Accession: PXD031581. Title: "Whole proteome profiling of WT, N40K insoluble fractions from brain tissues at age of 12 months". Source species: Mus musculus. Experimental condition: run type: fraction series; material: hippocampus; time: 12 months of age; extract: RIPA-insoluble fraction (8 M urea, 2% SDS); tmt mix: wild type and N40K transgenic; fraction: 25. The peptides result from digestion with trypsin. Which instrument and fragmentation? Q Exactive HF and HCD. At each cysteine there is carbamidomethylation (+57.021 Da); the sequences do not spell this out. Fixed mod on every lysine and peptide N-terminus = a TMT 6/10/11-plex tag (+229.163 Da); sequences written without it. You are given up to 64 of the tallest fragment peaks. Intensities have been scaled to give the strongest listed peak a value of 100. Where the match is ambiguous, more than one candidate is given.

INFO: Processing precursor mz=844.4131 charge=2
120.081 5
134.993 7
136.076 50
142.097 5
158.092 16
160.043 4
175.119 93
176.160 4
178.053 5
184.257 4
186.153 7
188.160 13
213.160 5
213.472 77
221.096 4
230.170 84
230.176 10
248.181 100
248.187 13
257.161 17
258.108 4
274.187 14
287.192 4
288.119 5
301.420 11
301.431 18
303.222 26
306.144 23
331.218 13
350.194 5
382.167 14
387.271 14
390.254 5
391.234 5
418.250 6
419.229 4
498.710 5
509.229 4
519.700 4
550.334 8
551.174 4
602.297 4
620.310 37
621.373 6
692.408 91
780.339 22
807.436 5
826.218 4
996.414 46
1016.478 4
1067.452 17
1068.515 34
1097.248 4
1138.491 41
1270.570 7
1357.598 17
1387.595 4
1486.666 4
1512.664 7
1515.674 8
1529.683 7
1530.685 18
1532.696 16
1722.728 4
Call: TSSDCTDAAYIVR
Assignment confidence: 99%
Alternatives: none found
Modifications: only the fixed ones
Chemical formula: C67[13C]4H115N18[15N]O26S
Intensity explained: 63%
Cleavages seen: 11 of 12
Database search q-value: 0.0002
Protein: Transient receptor potential cation channel subfamily M member 3 (Trpm3, J9SQF3)
Position in protein: 1310-1322
Species: Mus musculus
Neutral mass: 1686.812 Da
Ions assigned: 175.12 is y1 | 274.19 is y2 | 387.27 is y3 | 550.33 is y4 | 621.37 is y5 | 692.41 is y6 | 807.44 is y7 | 1068.52 is y9 | 1270.57 is y11 | 1357.60 is y12 | 331.22 is b1 | 418.25 is b2 | 620.31 is b4 | 780.34 is b5 | 996.41 is b7 | 1067.45 is b8 | 1138.49 is b9 | 158.09 is y1-NH3 | 257.16 is y2-NH3 | 602.30 is b4-H2O | 303.22 is a1 | 390.25 is a2 | 213.16 is internal-IV | 258.11 is internal-DAA | 288.12 is internal-TDA | 306.14 is internal-AAY | 419.23 is internal-AAYI | 136.08 is imm(Y) | 230.17 is intact tag